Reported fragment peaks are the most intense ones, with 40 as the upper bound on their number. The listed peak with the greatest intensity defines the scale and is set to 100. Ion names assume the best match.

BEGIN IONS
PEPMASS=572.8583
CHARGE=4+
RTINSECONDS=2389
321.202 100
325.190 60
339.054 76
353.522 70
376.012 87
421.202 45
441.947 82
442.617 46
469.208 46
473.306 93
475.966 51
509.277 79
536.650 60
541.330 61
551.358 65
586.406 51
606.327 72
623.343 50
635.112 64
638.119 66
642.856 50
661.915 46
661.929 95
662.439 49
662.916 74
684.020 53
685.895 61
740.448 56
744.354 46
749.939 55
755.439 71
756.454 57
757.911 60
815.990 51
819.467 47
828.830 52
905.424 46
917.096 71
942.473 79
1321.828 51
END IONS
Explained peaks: 473.306 [y4], 1321.828 [y12], 321.202 [b6 2+], 755.439 [b8 +GG], 815.990 [y16-NH3 2+]
Proposed sequence: KVTIAQGGVLPNIQAVLLPKKT, possible, 60%
Precursor neutral mass: 2287.404 Da

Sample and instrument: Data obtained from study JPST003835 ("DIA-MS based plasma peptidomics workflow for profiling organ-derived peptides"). Sample from Mus musculus. Recorded for this sample: material: cerebellum; extract: endogenous peptide extract. Data were acquired on peptides that had not been treated with a protease. MS used: timsTOF HT.